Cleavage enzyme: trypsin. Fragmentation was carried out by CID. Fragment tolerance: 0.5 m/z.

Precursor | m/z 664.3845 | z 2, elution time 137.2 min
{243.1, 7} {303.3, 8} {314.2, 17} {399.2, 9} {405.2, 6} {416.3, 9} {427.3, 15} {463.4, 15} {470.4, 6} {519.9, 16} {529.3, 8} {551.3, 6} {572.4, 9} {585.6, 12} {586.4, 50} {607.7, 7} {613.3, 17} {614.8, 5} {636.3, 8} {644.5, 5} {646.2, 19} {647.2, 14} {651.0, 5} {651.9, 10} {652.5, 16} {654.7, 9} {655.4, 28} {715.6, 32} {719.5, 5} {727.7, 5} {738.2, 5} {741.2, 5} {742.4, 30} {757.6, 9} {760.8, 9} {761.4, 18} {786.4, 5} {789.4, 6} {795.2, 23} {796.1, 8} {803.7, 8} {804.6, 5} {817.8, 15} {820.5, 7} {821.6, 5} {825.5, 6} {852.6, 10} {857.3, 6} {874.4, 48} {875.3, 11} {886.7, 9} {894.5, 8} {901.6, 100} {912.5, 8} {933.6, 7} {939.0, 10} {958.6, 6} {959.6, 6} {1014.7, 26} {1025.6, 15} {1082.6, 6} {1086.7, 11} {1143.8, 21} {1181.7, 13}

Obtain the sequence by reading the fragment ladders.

Charge 2+ and m/z 664.3845 put the neutral mass of the precursor at 1326.754 Da.

Start at 19.018 (water plus a proton) and follow the y series from the C-terminus:
y ion 303.3: +284.3 = possibly F + H, or H + M(+15.99), or K/Q + R
y ion 416.3: +113.0 = L/I
y ion 586.4: +170.1 = possibly A + V, or G + L/I
y ion 715.6: +129.2 = E
y ion 901.6: +186.0 = W
y ion 1014.7: +113.1 = L/I
y ion 1143.8: +129.1 = E
Whole peptide (MH+) minus the last y ion: 184.0 = possibly A + L/I, or P + S

Take a proton (1.007) as the start and read the b series from the N-terminus:
b ion 314.2: +313.2 = a gap, not read here
b ion 427.3: +113.1 = L/I
b ion 613.3: +186.0 = W
b ion 742.4: +129.1 = E
b ion 912.5: +170.1 = possibly A + V, or G + L/I
b ion 1025.6: +113.1 = L/I
b ion 1082.6: +57.0 = G
b ion 1181.7: +99.1 = V
Difference between MH+ less water and the last b ion: 128.1 = K/Q

Result: (184.0 Da)ELWE(170.1 Da)LGV(K/Q), incomplete where a mass is shown. I and L are not distinguished.

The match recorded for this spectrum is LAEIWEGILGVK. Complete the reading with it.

184.0: LA, 184.121 by calculation
170.1: GI, 170.106 by calculation
Its calculated mass is 1326.755 Da, and the precursor gives 1326.754.

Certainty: confident
Marked peaks:
m/z 303.3: y3
m/z 314.2: b3
m/z 416.3: y4
m/z 427.3: b4
m/z 572.4: y10^2
m/z 586.4: y6
m/z 613.3: b5
m/z 655.4: precursor-H2O^2
m/z 715.6: y7
m/z 742.4: b6
m/z 894.5: b8-H2O
m/z 901.6: y8
m/z 912.5: b8
m/z 1014.7: y9
m/z 1025.6: b9
m/z 1082.6: b10
m/z 1143.8: y10
m/z 1181.7: b11